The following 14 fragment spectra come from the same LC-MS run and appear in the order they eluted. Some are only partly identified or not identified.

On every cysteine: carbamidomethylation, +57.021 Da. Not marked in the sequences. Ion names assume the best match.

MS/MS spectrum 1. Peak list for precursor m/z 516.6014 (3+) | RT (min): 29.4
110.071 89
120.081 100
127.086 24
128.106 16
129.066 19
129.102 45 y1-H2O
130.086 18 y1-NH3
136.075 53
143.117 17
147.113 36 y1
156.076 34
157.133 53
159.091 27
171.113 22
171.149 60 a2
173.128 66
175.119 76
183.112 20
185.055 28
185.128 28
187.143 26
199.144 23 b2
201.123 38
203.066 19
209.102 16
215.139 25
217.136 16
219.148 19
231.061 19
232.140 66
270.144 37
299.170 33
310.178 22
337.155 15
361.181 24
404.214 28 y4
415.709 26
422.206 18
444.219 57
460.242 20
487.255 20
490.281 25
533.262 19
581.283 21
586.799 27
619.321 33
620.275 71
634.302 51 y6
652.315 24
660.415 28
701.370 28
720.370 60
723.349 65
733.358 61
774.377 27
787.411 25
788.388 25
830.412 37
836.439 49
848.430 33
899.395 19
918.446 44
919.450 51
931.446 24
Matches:
1) VVSSIEQK(+43.01)TEGAEK (40%)

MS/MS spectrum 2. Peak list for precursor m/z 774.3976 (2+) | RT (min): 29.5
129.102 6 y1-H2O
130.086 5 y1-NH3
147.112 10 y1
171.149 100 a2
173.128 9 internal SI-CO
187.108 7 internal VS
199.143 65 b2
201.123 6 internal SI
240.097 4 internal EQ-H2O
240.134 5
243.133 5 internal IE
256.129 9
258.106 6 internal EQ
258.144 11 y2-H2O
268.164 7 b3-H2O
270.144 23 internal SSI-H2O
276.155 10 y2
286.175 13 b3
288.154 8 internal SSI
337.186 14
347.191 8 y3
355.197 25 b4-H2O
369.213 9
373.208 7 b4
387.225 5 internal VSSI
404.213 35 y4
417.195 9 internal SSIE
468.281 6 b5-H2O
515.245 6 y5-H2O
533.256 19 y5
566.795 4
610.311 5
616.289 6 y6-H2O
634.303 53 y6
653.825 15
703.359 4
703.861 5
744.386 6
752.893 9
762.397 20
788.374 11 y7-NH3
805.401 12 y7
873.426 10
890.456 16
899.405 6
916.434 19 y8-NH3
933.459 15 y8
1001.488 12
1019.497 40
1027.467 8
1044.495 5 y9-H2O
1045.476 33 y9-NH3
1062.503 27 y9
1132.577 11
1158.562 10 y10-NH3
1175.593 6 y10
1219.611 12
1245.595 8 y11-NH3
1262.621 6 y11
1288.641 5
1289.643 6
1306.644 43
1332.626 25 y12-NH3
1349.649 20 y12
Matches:
1) VVSSIEQK(+43.01)TEGAEK (90%)

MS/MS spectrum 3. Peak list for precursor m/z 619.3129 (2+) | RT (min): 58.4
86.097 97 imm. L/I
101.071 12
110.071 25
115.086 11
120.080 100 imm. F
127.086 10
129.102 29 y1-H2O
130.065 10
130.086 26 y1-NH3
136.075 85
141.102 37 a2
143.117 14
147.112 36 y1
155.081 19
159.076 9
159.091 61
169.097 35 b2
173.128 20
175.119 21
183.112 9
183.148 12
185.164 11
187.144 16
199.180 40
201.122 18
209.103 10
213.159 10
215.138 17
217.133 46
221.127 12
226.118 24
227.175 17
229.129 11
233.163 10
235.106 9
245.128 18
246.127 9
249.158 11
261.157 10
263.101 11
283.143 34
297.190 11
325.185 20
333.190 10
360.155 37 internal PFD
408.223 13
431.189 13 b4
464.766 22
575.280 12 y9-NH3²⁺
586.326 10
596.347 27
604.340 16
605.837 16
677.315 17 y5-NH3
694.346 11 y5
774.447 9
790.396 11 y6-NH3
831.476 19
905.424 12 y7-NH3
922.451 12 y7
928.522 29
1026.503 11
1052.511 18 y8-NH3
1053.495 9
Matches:
1) APFDLFEN(+0.98)RK (70%)
2) APFDLFENR(+0.98)K (15%)

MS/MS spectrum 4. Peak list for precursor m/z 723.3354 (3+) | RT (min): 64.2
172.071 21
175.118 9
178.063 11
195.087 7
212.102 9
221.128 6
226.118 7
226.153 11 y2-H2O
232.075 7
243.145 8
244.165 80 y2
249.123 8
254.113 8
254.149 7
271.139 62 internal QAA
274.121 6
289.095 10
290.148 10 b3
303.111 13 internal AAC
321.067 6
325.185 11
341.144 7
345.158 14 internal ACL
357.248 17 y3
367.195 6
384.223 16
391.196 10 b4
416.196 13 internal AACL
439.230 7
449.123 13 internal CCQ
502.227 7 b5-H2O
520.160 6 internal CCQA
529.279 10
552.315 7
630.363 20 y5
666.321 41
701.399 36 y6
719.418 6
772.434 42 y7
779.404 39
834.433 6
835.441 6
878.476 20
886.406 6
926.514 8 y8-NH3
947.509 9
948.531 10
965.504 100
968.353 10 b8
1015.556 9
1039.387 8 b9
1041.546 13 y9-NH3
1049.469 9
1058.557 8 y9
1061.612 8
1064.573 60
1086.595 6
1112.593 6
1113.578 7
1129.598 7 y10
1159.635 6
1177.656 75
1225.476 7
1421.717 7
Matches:
1) AAFTECCQAADK(+43.01)AACLLPK (90%)

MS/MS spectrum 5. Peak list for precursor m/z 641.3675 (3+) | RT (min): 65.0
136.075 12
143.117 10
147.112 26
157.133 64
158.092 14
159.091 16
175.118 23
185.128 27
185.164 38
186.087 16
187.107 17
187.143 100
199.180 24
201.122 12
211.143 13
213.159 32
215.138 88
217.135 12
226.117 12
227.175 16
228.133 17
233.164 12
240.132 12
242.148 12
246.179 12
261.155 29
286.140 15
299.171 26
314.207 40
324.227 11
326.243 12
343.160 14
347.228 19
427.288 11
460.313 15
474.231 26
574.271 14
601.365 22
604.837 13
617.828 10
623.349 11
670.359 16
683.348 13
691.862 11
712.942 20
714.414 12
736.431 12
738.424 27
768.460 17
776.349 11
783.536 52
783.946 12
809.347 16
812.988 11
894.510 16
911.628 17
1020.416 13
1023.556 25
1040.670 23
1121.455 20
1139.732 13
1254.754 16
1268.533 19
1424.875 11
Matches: no peptide assigned

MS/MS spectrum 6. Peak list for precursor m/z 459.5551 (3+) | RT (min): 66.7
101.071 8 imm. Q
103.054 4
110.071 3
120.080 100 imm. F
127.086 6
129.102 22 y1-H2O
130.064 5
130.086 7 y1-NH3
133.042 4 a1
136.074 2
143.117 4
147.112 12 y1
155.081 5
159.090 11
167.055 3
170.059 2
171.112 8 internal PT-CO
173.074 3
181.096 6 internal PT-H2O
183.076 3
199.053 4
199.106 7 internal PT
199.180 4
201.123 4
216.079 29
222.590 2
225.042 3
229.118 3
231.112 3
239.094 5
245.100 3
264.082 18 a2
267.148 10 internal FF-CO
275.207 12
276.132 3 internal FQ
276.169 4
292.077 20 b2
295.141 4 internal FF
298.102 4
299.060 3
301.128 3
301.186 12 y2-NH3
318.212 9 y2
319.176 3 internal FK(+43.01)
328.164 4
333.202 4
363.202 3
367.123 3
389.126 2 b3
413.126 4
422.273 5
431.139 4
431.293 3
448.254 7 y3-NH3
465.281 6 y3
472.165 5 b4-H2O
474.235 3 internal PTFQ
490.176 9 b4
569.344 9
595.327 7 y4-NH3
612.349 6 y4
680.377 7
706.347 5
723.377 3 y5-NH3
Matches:
1) CMPTFQFFK(+43.01)K (90%)

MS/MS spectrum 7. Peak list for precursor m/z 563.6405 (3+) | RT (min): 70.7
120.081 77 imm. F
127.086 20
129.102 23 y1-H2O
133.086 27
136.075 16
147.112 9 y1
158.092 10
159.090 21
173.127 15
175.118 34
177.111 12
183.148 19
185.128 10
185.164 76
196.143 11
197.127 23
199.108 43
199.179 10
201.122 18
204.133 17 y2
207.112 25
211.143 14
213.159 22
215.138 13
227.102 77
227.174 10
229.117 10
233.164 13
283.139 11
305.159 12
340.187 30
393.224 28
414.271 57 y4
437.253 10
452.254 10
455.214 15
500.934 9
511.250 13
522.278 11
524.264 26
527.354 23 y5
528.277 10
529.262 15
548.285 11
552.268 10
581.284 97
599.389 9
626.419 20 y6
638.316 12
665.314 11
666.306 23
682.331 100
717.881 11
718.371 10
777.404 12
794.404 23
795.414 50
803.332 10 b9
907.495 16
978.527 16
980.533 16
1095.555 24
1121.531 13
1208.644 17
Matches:
1) ICEASGGGAFLVLPLGK (90%)

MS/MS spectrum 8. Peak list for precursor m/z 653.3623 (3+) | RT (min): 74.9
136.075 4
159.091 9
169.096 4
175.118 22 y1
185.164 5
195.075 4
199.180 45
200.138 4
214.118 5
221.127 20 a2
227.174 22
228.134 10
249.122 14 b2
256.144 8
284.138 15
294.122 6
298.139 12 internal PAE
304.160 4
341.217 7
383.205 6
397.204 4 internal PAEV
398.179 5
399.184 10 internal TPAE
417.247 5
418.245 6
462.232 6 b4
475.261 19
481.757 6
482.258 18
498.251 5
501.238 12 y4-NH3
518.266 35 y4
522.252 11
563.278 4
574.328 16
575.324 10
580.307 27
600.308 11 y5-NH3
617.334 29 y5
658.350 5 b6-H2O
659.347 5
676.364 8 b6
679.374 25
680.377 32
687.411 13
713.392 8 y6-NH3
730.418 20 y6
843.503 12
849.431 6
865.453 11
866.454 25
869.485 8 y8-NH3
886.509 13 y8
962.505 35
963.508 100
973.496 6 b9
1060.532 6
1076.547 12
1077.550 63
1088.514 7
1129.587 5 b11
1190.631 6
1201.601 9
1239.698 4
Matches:
1) TFVNITPAEVGVLVGK(+43.01)DR (90%)

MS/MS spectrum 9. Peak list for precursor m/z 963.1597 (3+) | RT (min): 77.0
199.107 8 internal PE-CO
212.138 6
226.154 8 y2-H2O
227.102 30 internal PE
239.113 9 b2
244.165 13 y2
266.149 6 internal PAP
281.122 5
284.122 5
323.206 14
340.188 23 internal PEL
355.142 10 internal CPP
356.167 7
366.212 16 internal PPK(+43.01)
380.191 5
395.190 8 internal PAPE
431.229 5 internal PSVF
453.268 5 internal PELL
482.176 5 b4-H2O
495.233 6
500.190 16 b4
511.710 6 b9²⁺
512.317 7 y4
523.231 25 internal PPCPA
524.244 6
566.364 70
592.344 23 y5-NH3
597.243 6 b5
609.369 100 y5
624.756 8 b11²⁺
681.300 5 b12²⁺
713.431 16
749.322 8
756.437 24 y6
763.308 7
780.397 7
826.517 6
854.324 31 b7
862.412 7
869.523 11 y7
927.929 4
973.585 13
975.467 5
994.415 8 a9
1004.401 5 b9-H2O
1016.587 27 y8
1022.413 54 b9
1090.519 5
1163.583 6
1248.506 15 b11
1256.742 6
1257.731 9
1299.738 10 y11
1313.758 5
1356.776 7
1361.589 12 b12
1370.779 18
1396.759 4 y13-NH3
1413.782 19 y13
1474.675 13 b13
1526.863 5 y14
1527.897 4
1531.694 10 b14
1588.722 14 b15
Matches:
1) THTCPPCPAPELLGGPSVFLFPPK(+43.01)PK (90%)

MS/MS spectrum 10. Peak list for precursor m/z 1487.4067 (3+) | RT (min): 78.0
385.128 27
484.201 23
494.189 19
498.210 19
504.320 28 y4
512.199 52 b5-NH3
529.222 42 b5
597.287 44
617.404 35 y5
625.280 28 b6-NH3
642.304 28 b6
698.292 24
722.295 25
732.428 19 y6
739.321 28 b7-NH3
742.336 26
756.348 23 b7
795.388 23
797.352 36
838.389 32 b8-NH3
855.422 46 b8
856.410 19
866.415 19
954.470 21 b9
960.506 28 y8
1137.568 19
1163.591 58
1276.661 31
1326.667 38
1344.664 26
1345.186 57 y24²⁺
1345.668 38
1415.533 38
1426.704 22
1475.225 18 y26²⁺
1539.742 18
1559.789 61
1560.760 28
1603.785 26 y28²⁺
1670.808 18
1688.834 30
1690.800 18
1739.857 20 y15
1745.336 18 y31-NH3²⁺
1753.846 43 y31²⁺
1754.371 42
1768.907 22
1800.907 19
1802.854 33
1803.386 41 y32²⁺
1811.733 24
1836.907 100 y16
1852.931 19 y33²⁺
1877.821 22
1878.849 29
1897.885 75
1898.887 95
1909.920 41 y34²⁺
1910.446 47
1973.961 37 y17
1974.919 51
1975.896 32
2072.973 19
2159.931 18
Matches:
1) LGEDNINVVEGNEQFISASK(+43.01)SIVHPSYNSNTLNNDIMLIK (30%)

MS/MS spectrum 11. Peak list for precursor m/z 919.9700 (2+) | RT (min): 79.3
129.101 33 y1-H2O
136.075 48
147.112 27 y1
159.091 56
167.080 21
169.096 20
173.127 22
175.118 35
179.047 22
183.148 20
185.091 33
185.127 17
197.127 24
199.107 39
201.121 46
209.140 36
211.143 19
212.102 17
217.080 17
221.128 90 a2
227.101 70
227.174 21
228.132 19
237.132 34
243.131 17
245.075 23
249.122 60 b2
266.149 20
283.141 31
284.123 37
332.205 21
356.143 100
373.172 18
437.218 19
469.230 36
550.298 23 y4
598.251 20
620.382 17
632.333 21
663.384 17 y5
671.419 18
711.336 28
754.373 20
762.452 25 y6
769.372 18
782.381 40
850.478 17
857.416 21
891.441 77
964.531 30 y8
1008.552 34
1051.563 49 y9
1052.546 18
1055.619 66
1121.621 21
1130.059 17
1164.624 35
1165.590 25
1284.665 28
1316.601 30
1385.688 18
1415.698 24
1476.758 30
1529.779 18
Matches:
1) TFAPEEISAMVLTK(+43.01)MK (35%)

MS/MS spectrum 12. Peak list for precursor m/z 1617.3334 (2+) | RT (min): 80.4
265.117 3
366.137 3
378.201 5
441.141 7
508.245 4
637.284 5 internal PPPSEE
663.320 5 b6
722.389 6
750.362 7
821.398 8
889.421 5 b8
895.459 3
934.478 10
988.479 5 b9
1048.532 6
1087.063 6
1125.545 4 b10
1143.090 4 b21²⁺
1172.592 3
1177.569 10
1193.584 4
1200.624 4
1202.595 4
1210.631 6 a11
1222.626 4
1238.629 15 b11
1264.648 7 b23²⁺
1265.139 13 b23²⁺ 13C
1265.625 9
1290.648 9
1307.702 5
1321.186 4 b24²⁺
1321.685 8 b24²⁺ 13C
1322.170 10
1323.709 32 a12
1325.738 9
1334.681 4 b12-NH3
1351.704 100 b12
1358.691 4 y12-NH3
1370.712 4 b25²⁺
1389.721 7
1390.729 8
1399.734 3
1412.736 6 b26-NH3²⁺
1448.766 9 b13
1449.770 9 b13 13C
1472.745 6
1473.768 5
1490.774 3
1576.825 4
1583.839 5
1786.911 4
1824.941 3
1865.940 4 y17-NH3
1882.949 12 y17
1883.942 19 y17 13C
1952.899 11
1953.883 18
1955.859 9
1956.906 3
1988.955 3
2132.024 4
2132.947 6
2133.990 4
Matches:
1) SGNTFRPEVHLLPPPSEELALNELVTLTC (90%)

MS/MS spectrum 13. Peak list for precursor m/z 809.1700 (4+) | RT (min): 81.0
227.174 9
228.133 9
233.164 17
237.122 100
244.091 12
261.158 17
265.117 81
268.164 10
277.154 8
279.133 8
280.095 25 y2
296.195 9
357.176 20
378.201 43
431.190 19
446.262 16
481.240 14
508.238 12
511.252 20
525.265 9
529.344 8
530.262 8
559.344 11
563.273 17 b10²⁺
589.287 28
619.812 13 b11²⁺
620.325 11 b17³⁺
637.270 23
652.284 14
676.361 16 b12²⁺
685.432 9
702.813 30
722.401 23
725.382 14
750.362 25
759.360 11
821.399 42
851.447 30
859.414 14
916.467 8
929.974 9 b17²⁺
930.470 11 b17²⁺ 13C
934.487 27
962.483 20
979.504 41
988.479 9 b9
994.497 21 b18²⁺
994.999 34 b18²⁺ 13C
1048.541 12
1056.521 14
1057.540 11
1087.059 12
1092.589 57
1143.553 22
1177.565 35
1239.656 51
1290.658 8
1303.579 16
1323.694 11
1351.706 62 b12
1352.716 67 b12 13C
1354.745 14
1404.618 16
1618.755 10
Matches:
1) SGNTFRPEVHLLPPPSEELALNELVTLTC (90%)

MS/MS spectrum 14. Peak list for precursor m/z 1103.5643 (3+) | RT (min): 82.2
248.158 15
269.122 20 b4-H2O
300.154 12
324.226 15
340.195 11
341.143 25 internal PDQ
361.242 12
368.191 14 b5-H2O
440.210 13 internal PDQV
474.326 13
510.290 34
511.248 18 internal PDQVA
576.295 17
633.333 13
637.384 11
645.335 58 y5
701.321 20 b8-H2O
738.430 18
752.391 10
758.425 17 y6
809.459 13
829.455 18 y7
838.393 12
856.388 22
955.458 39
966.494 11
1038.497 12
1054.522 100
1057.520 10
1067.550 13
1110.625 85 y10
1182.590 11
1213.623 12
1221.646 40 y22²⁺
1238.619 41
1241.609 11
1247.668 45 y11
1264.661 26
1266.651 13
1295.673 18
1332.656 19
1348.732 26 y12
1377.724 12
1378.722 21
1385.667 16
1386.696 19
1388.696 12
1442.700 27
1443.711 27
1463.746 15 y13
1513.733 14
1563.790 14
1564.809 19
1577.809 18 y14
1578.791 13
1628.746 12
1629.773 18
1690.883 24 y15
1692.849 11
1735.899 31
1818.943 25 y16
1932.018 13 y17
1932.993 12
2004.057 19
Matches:
1) GAGTVFDAFPDQVAIQLNDTHPALAIPELMR as its M+1 isotope (85%)

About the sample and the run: Sample origin: Homo sapiens. Saliva from people presenting with symptoms suggestive of tuberculosis was profiled by label-free shotgun proteomics to find candidate diagnostic protein biomarkers. Eleven confirmed TB cases were age-matched with eleven patients with other respiratory diseases, and pooled TB and non-TB samples were also run. Salivary proteins methanol/chloroform precipitated, FASP trypsin digestion, C18 desalting; nanoLC C18 (60 min 6-40% acetonitrile gradient) on Q Exactive Orbitrap, top-10 data-dependent acquisition, positive mode. Recorded for this sample: material: saliva. The sample was digested using trypsin. Setup: Q Exactive, HCD.